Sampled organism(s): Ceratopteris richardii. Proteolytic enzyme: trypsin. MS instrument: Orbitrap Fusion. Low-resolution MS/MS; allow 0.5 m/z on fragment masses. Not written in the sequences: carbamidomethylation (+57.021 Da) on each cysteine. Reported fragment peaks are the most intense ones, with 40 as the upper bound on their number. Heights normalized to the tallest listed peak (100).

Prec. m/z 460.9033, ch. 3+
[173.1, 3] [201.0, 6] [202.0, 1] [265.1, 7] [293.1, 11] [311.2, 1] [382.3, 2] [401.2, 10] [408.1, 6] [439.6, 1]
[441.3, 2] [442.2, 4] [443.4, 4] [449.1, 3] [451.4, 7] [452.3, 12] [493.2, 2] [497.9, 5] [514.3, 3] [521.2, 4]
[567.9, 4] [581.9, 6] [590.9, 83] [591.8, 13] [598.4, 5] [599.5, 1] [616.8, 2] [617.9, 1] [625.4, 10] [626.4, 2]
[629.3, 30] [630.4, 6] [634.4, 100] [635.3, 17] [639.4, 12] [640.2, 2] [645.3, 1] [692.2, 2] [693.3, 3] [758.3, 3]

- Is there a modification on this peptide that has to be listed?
  No.

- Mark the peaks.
  173.1 -> a2, 201.0 -> b2, 441.3 -> y7++, 497.9 -> y8++, 590.9 -> y10++, 625.4 -> y11-H2O++, 634.4 -> y11++

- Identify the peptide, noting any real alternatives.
  ISGEIMELHHSK
Assignment confidence: very strong

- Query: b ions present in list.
  b2.

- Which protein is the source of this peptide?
  Superoxide dismutase (KP509_21G003000, A0A8T2S8Y7), residues 48 to 59.

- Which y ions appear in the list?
  y7, y8, y10 and y11.